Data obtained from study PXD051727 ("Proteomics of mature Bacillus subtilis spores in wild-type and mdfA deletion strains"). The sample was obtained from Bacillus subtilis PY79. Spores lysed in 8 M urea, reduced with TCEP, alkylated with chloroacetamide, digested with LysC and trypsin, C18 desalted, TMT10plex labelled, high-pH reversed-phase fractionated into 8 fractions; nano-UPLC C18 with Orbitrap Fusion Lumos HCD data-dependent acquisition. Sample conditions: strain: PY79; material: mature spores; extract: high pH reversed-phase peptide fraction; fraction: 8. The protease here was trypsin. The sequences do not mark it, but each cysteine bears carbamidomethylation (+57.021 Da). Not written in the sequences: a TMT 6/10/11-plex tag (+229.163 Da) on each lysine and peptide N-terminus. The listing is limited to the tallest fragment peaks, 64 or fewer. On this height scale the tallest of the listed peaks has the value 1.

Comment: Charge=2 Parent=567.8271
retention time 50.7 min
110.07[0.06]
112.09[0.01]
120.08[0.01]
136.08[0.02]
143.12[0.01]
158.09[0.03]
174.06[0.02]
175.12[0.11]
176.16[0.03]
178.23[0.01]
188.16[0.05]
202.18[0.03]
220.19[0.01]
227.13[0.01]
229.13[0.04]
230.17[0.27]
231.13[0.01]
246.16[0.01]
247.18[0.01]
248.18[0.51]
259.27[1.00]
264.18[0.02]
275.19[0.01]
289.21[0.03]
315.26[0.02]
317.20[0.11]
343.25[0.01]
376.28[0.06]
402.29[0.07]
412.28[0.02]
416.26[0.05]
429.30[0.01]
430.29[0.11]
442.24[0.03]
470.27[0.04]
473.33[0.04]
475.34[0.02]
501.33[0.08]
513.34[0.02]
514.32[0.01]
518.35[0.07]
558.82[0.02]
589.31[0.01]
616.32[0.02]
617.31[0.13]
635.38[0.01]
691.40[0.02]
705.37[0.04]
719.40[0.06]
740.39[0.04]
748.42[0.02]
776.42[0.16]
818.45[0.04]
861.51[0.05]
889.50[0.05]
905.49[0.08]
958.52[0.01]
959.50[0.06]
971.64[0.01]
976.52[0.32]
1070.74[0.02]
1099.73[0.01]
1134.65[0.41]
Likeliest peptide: SIAW(diox)GIAR
Certainty: fairly confident, 90%
Mods: dioxidation on W4
Elemental formula: C48[13C]4H84N13[15N]O14
Protein's organism: Bacillus subtilis
Precursor neutral mass: 1133.640 Da
Stretches of unproven order: none
Peaks accounted for: 1134.65 is prec, 230.17 is tag ion, 776.42 is b5, 617.31 is y5-NH3, 175.12 is y1, 430.29 is b2, 317.20 is b1, 501.33 is b3, 402.29 is a2, 719.40 is b4, 889.50 is b6, 416.26 is y4, 861.51 is a6, 473.33 is a3, 705.37 is y6, 818.45 is y7, 229.13 is y2-NH3, 158.09 is y1-NH3, 289.21 is a1, 558.82 is prec-H2O++, 748.42 is a5, 691.40 is a4, 412.28 is b2-H2O, 246.16 is y2, 112.09 is imm(R-NH3)